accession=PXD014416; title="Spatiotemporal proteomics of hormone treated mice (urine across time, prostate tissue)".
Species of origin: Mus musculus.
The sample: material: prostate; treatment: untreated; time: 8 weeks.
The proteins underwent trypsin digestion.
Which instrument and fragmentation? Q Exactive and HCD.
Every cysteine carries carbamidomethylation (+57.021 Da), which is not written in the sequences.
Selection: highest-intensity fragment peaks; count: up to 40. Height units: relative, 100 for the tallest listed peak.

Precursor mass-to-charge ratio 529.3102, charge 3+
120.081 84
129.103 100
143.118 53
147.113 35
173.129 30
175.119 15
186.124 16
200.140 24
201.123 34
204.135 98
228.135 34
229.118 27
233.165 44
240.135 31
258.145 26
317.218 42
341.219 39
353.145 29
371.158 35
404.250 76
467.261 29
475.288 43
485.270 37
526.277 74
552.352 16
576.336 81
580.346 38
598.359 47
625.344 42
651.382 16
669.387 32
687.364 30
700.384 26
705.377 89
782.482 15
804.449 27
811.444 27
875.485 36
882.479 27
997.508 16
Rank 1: EKNILIAVETASLGK
Probability correct: 50%
Alternative assignments: EKNILIAVETASIGK - 50%
Leucine and isoleucine cannot be told apart here.
Neutral mass: 1584.909 Da
Ions assigned for the leading candidate:
| m/z | ion |
|---|---|
| 129.103 | y1-H2O |
| 204.135 | y2 |
| 705.377 | y7 |
| 576.336 | y6 |
| 404.250 | y4 |
| 598.359 | b5 |
| 475.288 | y5 |
| 317.218 | y3 |
| 341.219 | internal NIL |
| 580.346 | b5-H2O |
| 485.270 | b4 |
| 875.485 | y9 |
| 147.113 | y1 |
| 228.135 | internal NI |
| 201.123 | internal SL |
| 240.135 | b2-H2O |
| 687.364 | y7-H2O |
| 173.129 | internal SL-CO |
| 467.261 | b4-H2O |
| 804.449 | y8 |
| 229.118 | internal VE |
| 258.145 | b2 |
| 200.140 | internal NI-CO |
| 186.124 | y2-H2O |
| 782.482 | b7 |
Probable second peptide in the scan: FISDKDASVVGFFR [z=3] - y1 175.119, y4 526.277, y5 625.344, y7 811.444, y8 882.479, y9 997.508